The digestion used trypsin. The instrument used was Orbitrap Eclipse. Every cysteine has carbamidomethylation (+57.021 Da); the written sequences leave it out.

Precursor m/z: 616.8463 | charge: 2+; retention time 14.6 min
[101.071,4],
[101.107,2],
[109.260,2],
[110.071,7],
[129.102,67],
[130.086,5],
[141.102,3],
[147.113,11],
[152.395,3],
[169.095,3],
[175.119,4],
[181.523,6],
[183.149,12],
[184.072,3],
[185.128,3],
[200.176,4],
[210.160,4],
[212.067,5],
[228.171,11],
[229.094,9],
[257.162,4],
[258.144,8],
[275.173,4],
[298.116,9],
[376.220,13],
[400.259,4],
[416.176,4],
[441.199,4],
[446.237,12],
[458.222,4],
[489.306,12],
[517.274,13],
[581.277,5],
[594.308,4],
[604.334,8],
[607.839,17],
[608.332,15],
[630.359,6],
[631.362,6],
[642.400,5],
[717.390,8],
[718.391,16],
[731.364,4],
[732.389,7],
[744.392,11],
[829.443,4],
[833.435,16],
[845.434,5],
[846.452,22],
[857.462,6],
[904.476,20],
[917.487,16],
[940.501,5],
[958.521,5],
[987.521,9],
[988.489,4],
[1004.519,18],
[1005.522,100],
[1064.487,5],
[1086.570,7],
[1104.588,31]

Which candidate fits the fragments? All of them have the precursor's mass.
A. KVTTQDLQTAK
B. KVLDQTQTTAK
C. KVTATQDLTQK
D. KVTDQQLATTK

C

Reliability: 99%
Labelled peaks:
ion	m/z
y1	147.113
y2	275.173
y3	376.220
y4	489.306
y5	604.334
y6	732.389
y7	833.435
y8	904.476
y9	1005.522
y10	1104.588
b2	228.171
b4	400.259
b7	744.392
b8	857.462
b9	958.521
b10	1086.570
y1-H2O	129.102
y1-NH3	130.086
y2-H2O	257.162
y2-NH3	258.144
y9-H2O	987.521
y9-NH3	988.489
b2-H2O	210.160
b9-H2O	940.501
a1	101.107
a2	200.176
precursor-H2O^2	607.839
precursor-NH3^2	608.332
internal-ATQD	416.176
internal-TQDL	458.222
Imm-Q	101.071